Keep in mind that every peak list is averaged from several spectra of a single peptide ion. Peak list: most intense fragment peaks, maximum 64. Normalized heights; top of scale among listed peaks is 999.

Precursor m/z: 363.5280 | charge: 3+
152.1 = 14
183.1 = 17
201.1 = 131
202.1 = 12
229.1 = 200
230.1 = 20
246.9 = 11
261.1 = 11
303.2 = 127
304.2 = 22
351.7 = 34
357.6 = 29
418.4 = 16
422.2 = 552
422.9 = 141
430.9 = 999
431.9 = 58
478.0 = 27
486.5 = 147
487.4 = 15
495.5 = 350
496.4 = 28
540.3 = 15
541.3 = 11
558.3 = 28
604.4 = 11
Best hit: VEQGASVDKR (almost certain)
PTMs: none | Monoisotopic mass: 1087.5622 Da | Bonds covered: 4 of 9 | Protein match: Ovomucoid (P01005) | Protein's organism: Gallus gallus
What each peak is:
a2 201.1
b2 229.1
y2 303.2
y8++ 430.9
y9-H2O++ 486.5
y9++ 495.5
y5 604.4

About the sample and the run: Sample from Gallus gallus. Ions fragmented via CID. MS2 resolution: low (0.5 m/z tolerance).